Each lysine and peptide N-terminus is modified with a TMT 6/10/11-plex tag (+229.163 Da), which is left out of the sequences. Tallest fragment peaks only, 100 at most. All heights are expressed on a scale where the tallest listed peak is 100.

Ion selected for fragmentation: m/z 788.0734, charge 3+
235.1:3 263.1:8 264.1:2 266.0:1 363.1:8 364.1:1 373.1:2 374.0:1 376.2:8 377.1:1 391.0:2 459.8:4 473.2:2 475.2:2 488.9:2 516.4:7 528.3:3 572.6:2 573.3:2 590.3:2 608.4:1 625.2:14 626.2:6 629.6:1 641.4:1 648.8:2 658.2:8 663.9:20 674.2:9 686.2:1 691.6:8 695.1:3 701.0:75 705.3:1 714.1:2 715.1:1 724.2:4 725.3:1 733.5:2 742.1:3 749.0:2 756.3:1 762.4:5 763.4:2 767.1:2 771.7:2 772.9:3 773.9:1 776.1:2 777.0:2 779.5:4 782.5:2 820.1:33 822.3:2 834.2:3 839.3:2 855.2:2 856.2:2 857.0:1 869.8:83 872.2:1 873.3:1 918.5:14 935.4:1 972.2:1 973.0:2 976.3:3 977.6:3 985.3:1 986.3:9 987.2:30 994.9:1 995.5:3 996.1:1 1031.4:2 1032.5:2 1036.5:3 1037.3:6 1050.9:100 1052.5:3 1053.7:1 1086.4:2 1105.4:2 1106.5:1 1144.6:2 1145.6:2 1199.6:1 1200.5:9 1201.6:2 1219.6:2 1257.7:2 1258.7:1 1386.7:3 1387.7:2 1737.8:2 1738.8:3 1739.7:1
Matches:
1. ETETEVLLLEHDVPHQPF (prob. 99%)
Mods: only the fixed ones; Molecular formula: C104[13C]4H165N24[15N]O34; Theoretical neutral mass: 2361.2055 Da; Precursor error: -3.0 ppm; Explained intensity: 63%; Bond coverage: 9 of 17; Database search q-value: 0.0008; Organism: Homo sapiens; Precursor neutral mass: 2361.198 Da; Peptide ends: one end was not made by the enzyme
Peak labels:
y2: 263.1
y3-18: 373.1
y4: 528.3
y5: 625.2
y5 isotope: 626.2
b15^3: 658.2
b16^3: 701.0
y6: 724.2
y6 isotope: 725.3
b11^2: 762.4
y13^2: 772.9
b12^2: 820.1
b13^2: 869.8
y8: 976.3
b15-18^2: 977.6
b15^2: 986.3
b7: 1031.4
b7 isotope: 1032.5
b16^2: 1050.9
y10-18: 1200.5
y10-18 isotope: 1201.6
b10: 1386.7
b10 isotope: 1387.7

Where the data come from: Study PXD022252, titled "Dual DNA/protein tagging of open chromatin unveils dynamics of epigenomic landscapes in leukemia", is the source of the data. Taxon: Homo sapiens. The proteins were cleaved with trypsin. MS/MS on LTQ Orbitrap, fragmentation by CID. Fragment tolerance: 0.5 m/z.